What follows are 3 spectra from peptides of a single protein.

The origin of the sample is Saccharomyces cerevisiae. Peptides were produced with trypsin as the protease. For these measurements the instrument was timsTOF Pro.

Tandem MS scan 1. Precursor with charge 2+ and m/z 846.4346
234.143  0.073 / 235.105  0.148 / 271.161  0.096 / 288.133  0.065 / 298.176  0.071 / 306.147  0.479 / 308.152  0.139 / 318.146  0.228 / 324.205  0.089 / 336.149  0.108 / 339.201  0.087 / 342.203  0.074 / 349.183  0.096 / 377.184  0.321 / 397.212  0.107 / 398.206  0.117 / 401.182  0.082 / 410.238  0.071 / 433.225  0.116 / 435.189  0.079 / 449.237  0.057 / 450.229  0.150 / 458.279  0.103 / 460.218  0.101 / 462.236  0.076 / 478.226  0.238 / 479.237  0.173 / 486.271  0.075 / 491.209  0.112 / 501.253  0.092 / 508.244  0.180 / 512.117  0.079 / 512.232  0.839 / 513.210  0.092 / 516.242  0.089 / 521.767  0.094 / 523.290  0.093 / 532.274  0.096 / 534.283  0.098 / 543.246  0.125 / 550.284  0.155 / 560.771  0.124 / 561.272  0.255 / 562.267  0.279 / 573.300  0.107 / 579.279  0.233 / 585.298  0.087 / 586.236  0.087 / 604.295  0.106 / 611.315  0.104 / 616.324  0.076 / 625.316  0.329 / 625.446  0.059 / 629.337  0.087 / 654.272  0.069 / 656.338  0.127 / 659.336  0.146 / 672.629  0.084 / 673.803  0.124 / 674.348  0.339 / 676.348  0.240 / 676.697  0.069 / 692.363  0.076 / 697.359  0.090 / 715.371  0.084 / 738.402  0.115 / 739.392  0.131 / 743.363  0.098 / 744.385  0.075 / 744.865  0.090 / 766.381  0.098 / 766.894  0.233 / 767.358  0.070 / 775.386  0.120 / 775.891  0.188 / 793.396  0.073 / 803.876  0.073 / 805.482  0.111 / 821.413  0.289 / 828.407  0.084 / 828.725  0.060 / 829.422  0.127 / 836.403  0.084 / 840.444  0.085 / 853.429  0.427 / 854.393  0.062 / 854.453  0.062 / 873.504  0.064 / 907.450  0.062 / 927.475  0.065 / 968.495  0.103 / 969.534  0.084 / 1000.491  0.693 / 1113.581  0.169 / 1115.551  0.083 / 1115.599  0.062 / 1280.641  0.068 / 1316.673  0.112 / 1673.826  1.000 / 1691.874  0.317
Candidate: AAYATTLFDILDYSK (very likely)
Peak annotations: 234.143 y2, 288.133 b3-18, 306.147 b3, 342.203 int DIL, 377.184 b4, 397.212 y3, 460.218 b5-18, 478.226 b5, 512.232 y4, 561.272 b6-18, 579.279 b6, 625.316 y5, 674.348 b7-18, 692.363 b7, 738.402 y6, 766.381 y13-18^2, 766.894 y13-17^2, 775.386 y13^2, 775.891 y13^2 M+1, 821.413 b8-18, 836.403 y7-17, 853.429 y7, 1000.491 y8, 1113.581 y9

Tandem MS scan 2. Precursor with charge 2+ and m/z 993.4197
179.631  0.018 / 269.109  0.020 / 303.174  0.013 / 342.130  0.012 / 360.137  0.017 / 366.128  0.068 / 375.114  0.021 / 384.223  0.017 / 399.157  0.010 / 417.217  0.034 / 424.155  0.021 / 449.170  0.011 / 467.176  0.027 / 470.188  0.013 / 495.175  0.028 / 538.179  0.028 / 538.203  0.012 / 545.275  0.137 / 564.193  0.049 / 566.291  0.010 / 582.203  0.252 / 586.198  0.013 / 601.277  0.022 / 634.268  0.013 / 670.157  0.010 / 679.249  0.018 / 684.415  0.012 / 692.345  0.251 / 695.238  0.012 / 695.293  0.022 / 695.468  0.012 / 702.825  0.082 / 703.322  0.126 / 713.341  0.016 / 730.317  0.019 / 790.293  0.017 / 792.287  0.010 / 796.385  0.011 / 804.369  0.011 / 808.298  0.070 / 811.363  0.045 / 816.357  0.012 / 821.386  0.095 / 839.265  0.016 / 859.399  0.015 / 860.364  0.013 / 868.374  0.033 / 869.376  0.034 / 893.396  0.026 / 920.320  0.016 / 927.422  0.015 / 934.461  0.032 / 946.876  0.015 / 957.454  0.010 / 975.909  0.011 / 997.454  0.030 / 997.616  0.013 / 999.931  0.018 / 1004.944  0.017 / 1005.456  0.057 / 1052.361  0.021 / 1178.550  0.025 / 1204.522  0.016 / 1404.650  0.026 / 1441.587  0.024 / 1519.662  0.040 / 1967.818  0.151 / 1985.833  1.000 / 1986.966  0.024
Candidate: SYDTDPEDELEFGANQR (near certain)
Peak annotations: 303.174 y2, 342.130 int DPE, 366.128 b3, 417.217 y3, 449.170 b4-18, 467.176 b4, 545.275 y5, 564.193 b5-18, 582.203 b5, 679.249 b6, 692.345 y6, 702.825 y12^2, 703.322 y12^2 M+1, 790.293 b7-18, 804.369 y7-17, 808.298 b7, 821.386 y7, 868.374 y15^2, 934.461 y8, 1052.361 b9, 1178.550 y10, 1404.650 y12, 1441.587 b12, 1519.662 y13, 1985.833 parent

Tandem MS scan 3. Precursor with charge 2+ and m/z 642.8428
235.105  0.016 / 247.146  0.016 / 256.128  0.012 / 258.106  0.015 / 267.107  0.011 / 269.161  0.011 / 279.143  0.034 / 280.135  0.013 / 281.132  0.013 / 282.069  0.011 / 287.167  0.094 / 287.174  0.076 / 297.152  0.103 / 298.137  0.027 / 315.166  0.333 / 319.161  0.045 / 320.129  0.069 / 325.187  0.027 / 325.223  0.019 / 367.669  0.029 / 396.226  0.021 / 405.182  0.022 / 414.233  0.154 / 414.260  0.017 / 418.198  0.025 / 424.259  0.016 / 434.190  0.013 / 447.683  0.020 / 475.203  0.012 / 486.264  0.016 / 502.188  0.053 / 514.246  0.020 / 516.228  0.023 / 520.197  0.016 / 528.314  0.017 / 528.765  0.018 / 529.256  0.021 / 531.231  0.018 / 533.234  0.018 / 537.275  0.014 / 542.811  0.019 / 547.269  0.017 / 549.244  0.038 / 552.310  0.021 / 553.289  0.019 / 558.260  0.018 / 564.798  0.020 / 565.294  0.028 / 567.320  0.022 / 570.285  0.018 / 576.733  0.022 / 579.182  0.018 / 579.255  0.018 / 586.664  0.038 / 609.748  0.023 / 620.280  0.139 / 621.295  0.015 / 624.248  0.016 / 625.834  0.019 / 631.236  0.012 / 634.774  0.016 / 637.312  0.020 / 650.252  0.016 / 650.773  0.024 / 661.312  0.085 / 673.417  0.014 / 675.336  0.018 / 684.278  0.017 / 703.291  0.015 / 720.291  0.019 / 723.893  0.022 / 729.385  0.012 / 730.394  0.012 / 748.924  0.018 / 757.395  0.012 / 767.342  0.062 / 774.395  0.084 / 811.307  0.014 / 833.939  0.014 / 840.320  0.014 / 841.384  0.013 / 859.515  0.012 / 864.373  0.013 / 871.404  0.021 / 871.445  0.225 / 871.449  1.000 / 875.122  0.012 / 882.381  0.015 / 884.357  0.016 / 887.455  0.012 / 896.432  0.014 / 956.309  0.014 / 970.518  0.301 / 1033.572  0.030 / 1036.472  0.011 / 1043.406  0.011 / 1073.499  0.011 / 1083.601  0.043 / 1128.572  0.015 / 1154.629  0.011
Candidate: NSIVPINIDGDK (near certain)
Peak annotations: 287.174 a3, 297.152 b3-18, 298.137 b3-17, 315.166 b3, 319.161 y3, 325.187 int PIN, 396.226 b4-18, 414.233 b4, 434.190 y4, 529.256 y5-18, 547.269 y5, 661.312 y6, 774.395 y7, 871.449 y8, 970.518 y9, 1083.601 y10

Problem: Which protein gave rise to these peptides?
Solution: Ino eighty subunit 1 (IES1, P43579).

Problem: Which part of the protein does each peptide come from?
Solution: NSIVPINIDGDK (165-176), AAYATTLFDILDYSK (375-389), SYDTDPEDELEFGANQR (443-459).

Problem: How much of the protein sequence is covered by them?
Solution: Covered residues: 44/692 (6%).